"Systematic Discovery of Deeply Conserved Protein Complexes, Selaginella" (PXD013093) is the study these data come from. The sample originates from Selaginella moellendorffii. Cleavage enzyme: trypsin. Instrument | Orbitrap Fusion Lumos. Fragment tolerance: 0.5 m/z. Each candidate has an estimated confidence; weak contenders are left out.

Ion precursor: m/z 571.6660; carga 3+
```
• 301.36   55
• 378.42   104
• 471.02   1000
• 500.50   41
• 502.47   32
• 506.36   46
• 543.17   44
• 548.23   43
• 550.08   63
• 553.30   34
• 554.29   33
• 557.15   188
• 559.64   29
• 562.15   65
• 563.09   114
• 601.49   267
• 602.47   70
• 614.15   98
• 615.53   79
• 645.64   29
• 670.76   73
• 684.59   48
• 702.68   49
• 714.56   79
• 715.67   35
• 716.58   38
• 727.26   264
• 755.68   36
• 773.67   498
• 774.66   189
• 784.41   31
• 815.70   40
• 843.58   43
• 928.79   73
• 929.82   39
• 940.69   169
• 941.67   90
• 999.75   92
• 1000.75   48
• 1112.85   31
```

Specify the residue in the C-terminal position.
Lysine, i.e. K.

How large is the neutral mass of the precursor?
Subtract 1.00728 from the m/z and multiply the result by 3: 1711.976 Da.

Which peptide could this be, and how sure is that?
KLFLLSAPEIPDIEK - 99%

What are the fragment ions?
601.49 [y5], 301.36 [y5(2+)], 714.56 [y6], 843.58 [y7], 940.69 [y8], 471.02 [y8(2+)], 506.36 [y9(2+)], 550.08 [y10(2+)], 502.47 [b4], 615.53 [b5], 702.68 [b6], 773.67 [b7], 999.75 [b9], 500.50 [b9(2+)], 1112.85 [b10], 557.15 [b10(2+)], 684.59 [b6-18], 755.68 [b7-18], 378.42 [b7-18(2+)], 602.47 [y5 M+1], 715.67 [y6 M+1], 774.66 [b7 M+1], 941.67 [y8 M+1], 1000.75 [b9 M+1]

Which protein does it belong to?
26S proteasome regulatory subunit RPN7 (PSD6-2, D8RSJ5), residues 18 to 32; it is shared, with other genes numbering 1.